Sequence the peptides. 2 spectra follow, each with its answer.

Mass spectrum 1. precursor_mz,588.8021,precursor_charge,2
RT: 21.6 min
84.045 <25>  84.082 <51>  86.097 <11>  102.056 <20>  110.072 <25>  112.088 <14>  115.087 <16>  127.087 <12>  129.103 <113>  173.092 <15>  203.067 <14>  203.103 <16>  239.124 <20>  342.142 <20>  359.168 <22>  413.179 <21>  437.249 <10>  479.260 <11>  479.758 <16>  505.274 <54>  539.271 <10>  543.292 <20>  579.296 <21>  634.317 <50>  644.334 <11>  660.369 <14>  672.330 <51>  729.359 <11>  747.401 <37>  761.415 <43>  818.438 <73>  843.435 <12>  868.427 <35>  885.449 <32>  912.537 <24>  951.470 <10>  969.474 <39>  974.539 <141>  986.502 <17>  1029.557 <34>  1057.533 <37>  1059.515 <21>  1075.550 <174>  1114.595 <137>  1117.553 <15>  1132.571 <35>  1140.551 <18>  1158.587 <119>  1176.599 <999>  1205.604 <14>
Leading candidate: SDRAIEGRTAT
Confidence: secure
Modified residues: none; Protein's organism: Homo sapiens; Neutral mass: 1175.590 Da
Fragment annotation:
m/z 84.045: immonium E-H2O
m/z 86.097: immonium L/I
m/z 102.056: y1-H2O
m/z 112.088: immonium R-NH3
m/z 173.092: y2-H2O
m/z 203.067: b2
m/z 342.142: b3-NH3
m/z 359.168: b3
m/z 413.179: b4-NH3
m/z 479.260: y9-NH3^2
m/z 505.274: y5
m/z 543.292: b5
m/z 634.317: y6
m/z 644.334: a6
m/z 672.330: b6
m/z 729.359: b7
m/z 747.401: y7
m/z 818.438: y8
m/z 868.427: b8-NH3
m/z 885.449: b8
m/z 969.474: b9-NH3
m/z 974.539: y9
m/z 986.502: b9
m/z 1057.533: b10
m/z 1176.599: precursor

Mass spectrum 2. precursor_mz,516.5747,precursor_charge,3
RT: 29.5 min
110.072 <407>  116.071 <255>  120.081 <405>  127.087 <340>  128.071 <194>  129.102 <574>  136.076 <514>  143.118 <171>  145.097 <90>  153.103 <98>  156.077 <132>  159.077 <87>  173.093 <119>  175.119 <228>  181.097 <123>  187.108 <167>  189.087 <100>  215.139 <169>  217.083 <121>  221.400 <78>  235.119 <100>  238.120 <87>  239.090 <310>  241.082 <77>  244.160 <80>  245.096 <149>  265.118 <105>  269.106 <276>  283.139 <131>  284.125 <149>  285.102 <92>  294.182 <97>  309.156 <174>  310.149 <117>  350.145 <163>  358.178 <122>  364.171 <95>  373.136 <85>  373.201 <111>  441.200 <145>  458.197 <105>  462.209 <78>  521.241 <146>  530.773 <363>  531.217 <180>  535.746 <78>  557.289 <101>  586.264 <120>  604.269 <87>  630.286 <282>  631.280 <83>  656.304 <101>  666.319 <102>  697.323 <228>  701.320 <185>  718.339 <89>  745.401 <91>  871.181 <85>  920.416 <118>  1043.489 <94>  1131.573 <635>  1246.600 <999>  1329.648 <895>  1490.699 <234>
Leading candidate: GPM(ox)DASVEEEGVRR
Confidence: secure
Modified residues: oxidation on M3; Protein's organism: Homo sapiens; Neutral mass: 1546.702 Da
Fragment annotation:
m/z 127.087: a2
m/z 175.119: y1
m/z 238.120: b3-CH4SO
m/z 244.160: y4^2
m/z 373.201: y6^2
m/z 530.773: y9^2
m/z 557.289: y10-H2O^2
m/z 697.323: y12^2
m/z 745.401: y6
m/z 1131.573: y10
m/z 1246.600: y11
m/z 1329.648: y12-CH4SO
m/z 1490.699: y13

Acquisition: Sample source (organism): Homo sapiens. Prep note: protease digestion skipped. These spectra were measured on Q Exactive.